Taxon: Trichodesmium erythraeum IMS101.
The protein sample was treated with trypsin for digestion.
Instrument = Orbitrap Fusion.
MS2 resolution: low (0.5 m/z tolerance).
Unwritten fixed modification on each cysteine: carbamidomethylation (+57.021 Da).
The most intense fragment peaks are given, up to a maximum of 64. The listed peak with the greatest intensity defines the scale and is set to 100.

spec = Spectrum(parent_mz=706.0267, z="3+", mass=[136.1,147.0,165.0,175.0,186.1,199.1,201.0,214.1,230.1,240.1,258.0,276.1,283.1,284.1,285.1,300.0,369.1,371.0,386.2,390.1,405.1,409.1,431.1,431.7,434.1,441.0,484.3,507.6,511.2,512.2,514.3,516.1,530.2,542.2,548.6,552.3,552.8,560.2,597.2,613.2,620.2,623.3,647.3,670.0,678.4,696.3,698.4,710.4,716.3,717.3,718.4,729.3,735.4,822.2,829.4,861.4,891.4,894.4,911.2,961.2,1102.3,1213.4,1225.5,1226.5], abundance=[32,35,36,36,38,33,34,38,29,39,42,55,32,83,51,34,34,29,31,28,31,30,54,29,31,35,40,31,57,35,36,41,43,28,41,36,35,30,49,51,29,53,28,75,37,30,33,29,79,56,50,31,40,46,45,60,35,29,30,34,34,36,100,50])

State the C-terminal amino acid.
That is lysine (K).

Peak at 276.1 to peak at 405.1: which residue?
Observed difference: 129.0. Matching residue: glutamate (E). Residue mass: 129.0.

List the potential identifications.
FQEQVQMPANNLSVVFHK
ID confidence: 99%

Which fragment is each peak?
y1 = 147.0, y2 = 284.1, y3 = 431.1, y4 = 530.2, y6 = 716.3, y7 = 829.4, y11 = 1225.5, y11 2+ = 613.2, y11 3+ = 409.1, b2 = 276.1, b3 = 405.1, b7 = 891.4, b13-H2O 2+ = 735.4, y11 iso1 = 1226.5